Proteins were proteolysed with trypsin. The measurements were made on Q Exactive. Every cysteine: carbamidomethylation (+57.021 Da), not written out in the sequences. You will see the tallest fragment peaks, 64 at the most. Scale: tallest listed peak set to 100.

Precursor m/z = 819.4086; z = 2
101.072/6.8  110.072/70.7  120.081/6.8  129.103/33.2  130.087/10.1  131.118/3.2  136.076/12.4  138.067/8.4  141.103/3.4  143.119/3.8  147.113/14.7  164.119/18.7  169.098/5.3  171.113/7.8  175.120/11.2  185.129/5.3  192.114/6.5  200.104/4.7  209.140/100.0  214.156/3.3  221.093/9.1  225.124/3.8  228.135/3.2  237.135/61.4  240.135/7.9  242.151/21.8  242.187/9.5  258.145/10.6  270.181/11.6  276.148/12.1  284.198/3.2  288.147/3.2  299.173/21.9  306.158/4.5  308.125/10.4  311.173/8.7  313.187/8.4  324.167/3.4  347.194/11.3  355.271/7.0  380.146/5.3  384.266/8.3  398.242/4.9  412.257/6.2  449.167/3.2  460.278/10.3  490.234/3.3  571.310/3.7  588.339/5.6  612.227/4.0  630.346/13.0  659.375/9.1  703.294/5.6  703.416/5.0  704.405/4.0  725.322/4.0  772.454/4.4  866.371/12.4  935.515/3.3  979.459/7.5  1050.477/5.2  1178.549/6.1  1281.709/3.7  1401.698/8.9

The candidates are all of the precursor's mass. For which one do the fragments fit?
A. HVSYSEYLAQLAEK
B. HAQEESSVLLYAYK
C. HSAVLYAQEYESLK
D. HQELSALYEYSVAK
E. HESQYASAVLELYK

Option A. Matches (b and y ions) = 16 for A, 1 for B, 1 for C, 1 for D and 1 for E.

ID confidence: high
Matched peaks:
101.072 → imm(Q)
110.072 → imm(H)
129.103 → y(1)-H2O
130.087 → y(1)-NH3
136.076 → imm(Y)
147.113 → y(1)
185.129 → LA internal
200.104 → AQ internal
209.140 → a(2)
214.156 → QL-CO internal
237.135 → b(2)
242.151 → QL internal
258.145 → y(2)-H2O
306.158 → b(3)-H2O
313.187 → LAQ internal
324.167 → b(3)
347.194 → y(3)
380.146 → YSE internal
460.278 → y(4)
490.234 → b(8)++
571.310 → y(5)-NH3
588.339 → y(5)
659.375 → y(6)
703.294 → b(6)
772.454 → y(7)
866.371 → b(7)
935.515 → y(8)
979.459 → b(8)
1050.477 → b(9)
1178.549 → b(10)
1401.698 → y(12)